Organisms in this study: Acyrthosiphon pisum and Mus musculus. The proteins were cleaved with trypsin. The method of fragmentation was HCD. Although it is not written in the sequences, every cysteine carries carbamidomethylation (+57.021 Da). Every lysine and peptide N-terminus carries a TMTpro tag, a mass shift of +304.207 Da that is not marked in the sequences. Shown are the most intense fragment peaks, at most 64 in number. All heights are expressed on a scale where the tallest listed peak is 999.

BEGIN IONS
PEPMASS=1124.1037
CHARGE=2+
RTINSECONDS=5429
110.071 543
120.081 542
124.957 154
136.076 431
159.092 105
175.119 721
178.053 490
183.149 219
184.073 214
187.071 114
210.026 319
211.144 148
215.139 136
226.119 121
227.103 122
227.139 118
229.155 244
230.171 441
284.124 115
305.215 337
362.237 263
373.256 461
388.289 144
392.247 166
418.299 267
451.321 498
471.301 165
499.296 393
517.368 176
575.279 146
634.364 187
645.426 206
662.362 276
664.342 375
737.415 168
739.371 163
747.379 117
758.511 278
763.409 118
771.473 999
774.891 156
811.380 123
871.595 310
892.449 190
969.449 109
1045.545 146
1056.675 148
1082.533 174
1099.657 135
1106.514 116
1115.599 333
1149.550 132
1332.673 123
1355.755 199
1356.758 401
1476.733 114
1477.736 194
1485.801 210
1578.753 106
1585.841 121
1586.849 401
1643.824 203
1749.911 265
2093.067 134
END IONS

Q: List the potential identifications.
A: GHYTEGAELVDAVLDVVR
Reliability: 0.99

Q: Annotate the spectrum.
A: immonium H (110.071), immonium Y (136.076), y1 (175.119), intact tag (305.215), b1 (362.237), y3 (373.256), a2 (471.301), b2 (499.296), a3 (634.364), b3 (662.362), b4 (763.409), y7 (771.473), b5 (892.449), precursor-17^2 (1115.599), b8 (1149.550), y13 (1355.755), b11 (1476.733), b11 13C (1477.736), y15 (1585.841)

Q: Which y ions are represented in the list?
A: y1, y3, y7, y13 and y15.

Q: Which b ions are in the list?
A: b1, b2, b3, b4, b5, b8 and b11.

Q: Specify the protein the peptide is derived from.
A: Tubulin beta-4A chain (Tubb4a, Q9D6F9, Mus musculus), residues 104 to 121 (other genes whose proteins hold it: 1).

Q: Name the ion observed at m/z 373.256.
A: The signal at m/z 373.256 is annotated y3: the last 3 residues (VVR), charge 1+.